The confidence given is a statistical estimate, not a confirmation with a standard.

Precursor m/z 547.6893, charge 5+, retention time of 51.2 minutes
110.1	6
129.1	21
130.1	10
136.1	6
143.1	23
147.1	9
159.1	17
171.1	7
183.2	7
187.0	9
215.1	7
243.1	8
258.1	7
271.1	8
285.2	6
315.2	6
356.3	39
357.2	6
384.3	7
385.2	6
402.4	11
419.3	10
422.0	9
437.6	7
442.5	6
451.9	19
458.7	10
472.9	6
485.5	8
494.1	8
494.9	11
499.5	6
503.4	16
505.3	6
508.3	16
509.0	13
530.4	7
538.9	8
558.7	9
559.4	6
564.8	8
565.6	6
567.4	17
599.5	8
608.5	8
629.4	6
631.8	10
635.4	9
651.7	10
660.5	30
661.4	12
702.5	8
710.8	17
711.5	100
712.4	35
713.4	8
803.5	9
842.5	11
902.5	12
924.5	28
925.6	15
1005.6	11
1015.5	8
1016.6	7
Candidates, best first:
1) FKHSSTDVLLSVTGEQYGRPISGQK (high)
PTMs: none
Molecular formula: C120H192N34O39
Monoisotopic mass: 2733.4086 Da
Share of listed intensity explained: 30%
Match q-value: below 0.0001
Protein's organism: Mus musculus
Marked peaks:
y12^2: 660.5
b8^2: 451.9
y10^2: 567.4
b9^2: 508.3
y9^2: 503.4
b8: 902.5
b7^2: 402.4
y8: 842.5
y9: 1005.6
y11^2 or b17^3: 631.8
y4: 419.3
b7: 803.5
y1: 147.1
y8^2: 422.0
b11^2: 608.5
b9: 1015.5
b10^2: 564.8
b9 isotope: 1016.6
immonium Y: 136.1
immonium H: 110.1
y6: 629.4

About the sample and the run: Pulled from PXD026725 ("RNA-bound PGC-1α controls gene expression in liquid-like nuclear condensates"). Origin (species): Mus musculus. Digestion: trypsin. Fragment tolerance: 0.5 m/z.